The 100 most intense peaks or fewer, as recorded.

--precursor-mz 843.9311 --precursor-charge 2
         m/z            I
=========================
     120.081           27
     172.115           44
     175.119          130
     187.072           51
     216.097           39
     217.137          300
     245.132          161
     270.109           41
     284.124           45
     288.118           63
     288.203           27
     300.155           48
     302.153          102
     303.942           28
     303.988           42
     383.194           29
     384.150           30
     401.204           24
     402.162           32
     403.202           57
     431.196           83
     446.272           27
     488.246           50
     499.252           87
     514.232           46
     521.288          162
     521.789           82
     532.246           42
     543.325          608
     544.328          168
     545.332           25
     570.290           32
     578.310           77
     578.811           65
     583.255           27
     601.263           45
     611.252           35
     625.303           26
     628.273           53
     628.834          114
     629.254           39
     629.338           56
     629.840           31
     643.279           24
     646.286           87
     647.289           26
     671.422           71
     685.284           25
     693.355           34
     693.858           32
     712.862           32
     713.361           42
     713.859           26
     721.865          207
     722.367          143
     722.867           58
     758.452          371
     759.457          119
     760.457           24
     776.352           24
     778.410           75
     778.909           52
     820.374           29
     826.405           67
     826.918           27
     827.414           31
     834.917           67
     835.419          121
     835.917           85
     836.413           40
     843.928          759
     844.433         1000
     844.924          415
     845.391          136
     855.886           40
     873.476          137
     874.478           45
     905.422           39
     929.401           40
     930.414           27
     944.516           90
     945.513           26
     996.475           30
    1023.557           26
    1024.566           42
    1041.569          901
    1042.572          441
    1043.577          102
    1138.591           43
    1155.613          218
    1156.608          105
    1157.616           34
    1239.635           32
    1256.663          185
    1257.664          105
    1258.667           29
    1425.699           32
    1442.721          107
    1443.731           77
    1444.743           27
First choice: MLGETNPADSKPGTIR, 0.99
Modified residues: none
Precursor error: +4.1 ppm
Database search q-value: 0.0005
Measured neutral mass: 1685.848 Da
Interpreted peaks:
| m/z | ion |
|---|---|
| 844.433 | precursor^2+ 13C |
| 1041.569 | y10 |
| 843.928 | precursor^2+ |
| 543.325 | y5 |
| 1042.572 | y10 13C |
| 758.452 | y7 |
| 217.137 | a2 |
| 1155.613 | y11 |
| 721.865 | y14^2+ |
| 1256.663 | y12 |
| 544.328 | y5 13C |
| 521.288 | y10^2+ |
| 245.132 | b2 |
| 722.367 | y14^2+ 13C |
| 873.476 | y8 |
| 175.119 | y1 |
| 835.419 | precursor-NH3^2+ |
| 759.457 | y7 13C |
| 628.834 | y12^2+ |
| 1442.721 | y14 |
| 1156.608 | y11 13C |
| 1257.664 | y12 13C |
| 302.153 | b3 |
| 1043.577 | y10 13C2 |
| 944.516 | y9 |
| 499.252 | PADSK internal |
| 646.286 | b6 |
| 835.917 | precursor-NH3^2+ 13C |
| 431.196 | b4 |
| 521.789 | y10^2+ 13C |
| 578.310 | y11^2+ |
| 1443.731 | y14 13C |
| 778.410 | y15^2+ |
| 671.422 | y6 |
| 834.917 | precursor-H2O^2+ |
| 578.811 | y11^2+ 13C |
| 288.118 | GET internal |
| 722.867 | y14^2+ 13C2 |
| 403.202 | a4 |
| 629.338 | y12^2+ 13C |
| 628.273 | b6-H2O |
| 778.909 | y15^2+ 13C |
| 187.072 | GE internal |
| 300.155 | LGE internal |
| 514.232 | b5-H2O |
| 874.478 | y8 13C |
| 284.124 | PAD internal |
| 1138.591 | y11-NH3 |
| 713.361 | y14-H2O^2+ 13C |
| 532.246 | b5 |
| 270.109 | GET-H2O internal |
| 929.401 | b9 |
| 836.413 | precursor-NH3^2+ 13C2 |
| 216.097 | TN internal |
| 629.254 | b6-NH3 |
| 1157.616 | y11 13C2 |
| 693.355 | y13^2+ |
| 693.858 | y13^2+ 13C |
| 1425.699 | y14-NH3 |
| 1239.635 | y12-NH3 |
| 402.162 | GETN internal |
| 712.862 | y14-H2O^2+ |
| 629.840 | y12^2+ 13C2 |
| 1258.667 | y12 13C2 |
| 1444.743 | y14 13C2 |
| 446.272 | y4 |
| 288.203 | y2 |
| 1023.557 | y10-H2O |
| 945.513 | y9 13C |
| 647.289 | b6 13C |
| 713.859 | y14-H2O^2+ 13C2 |
| 545.332 | y5 13C2 |
| 401.204 | LGET internal |
| 760.457 | y7 13C2 |

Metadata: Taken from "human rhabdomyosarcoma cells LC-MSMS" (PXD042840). The sample material stems from Homo sapiens. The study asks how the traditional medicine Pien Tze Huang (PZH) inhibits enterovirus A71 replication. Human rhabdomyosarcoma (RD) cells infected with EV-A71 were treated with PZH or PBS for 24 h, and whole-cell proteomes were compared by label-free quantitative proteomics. Conditions of this sample: run type: blank. Digestion of the proteins employed trypsin. The spectra come from Q Exactive HF, and fragmentation was by HCD.